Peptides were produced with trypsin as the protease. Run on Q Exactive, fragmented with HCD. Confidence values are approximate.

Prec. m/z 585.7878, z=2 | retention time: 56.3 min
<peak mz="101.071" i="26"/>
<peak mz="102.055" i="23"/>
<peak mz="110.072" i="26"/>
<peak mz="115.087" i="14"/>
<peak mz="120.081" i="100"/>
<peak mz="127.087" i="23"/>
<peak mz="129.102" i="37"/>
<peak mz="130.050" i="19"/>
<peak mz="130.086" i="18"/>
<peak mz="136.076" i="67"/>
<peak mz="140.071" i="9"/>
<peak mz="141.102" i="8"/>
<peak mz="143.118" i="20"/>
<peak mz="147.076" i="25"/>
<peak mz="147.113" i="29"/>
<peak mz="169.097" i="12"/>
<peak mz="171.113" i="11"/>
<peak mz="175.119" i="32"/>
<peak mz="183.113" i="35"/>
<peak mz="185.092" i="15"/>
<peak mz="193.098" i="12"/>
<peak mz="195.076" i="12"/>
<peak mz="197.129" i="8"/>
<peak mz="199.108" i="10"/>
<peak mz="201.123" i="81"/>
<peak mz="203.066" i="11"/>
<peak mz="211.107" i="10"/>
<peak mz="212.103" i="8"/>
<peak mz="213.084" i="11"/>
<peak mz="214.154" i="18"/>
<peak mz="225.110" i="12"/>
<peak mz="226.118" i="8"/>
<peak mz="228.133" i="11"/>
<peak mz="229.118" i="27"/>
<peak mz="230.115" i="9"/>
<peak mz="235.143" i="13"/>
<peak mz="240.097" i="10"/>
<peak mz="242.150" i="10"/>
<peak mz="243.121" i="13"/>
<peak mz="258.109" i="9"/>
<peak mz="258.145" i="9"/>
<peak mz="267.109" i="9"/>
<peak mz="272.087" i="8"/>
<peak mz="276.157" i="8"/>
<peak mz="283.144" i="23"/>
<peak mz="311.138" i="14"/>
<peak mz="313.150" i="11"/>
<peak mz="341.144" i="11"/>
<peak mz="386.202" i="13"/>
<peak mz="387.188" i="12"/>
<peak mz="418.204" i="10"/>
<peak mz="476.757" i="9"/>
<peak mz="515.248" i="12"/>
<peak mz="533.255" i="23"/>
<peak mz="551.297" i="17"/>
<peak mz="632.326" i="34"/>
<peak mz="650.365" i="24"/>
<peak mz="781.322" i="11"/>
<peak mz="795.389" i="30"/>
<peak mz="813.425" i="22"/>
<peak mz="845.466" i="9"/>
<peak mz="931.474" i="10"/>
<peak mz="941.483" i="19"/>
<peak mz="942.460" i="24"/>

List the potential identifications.
EVFYVEQEK - very high

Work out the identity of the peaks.
120.08 → immonium F
201.12 → a2
136.08 → immonium Y
129.10 → y1-18
632.33 → y5
795.39 → y6
147.11 → y1
229.12 → b2
101.07 → immonium Q
942.46 → y7
533.26 → y4
283.14 → internal FY-28
102.06 → a1
130.09 → y1-17
311.14 → internal FY
386.20 → y3-18
387.19 → y3-17
515.25 → y4-18
240.10 → internal EQ-18
211.11 → b2-18
230.12 → internal EQ-28
258.11 → internal EQ
258.15 → y2-18
276.16 → y2